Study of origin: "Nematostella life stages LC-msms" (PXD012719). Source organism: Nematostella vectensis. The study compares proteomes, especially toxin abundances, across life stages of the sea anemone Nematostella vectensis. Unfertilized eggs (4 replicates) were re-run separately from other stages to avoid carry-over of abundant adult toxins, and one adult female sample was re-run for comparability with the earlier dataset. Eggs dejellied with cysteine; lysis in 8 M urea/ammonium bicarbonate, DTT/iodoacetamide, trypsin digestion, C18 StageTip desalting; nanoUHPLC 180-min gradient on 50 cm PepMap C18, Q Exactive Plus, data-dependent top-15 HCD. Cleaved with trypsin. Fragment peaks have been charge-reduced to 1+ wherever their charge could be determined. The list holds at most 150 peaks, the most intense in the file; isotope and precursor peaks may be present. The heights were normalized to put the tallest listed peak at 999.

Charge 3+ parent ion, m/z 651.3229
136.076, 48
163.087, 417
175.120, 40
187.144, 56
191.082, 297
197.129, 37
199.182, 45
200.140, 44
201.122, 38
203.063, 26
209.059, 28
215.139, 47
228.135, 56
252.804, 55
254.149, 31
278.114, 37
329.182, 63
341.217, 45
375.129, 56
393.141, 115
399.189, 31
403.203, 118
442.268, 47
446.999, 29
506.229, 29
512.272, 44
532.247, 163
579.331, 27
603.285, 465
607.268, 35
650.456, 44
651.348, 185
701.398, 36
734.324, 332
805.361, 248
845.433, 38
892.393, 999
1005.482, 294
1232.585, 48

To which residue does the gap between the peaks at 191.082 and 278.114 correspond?
Spacing 87.032 -> serine (S), residue mass 87.032.

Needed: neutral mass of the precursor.
Using (m/z − 1.00728) × 3, the mass is 1950.947 Da.

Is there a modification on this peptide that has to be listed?
Yes. Modification entry: carbamylation on the N-terminus.

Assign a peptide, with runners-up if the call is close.
(carb)-FSDLTINLLSAMAENNR
Posterior probability: 85%

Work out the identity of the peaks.
- y8, 892.393
- y5, 603.285
- a1, 163.087
- y6, 734.324
- b1, 191.082
- y9, 1005.482
- y7, 805.361
- y4, 532.247
- y3, 403.203
- b3, 393.141
- int TIN, 329.182
- int LT-CO, 187.144
- int IN, 228.135
- b3-H2O, 375.129
- int LTIN, 442.268
- int LT, 215.139
- int INL, 341.217
- int IN-CO, 200.140
- y1, 175.120
- int LS, 201.122
- b2, 278.114
- int LT-H2O, 197.129
- b5, 607.268
- b4, 506.229

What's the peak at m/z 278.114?
The ion b2 accounts for m/z 278.114: the first 2 residues (FS), charge 1+.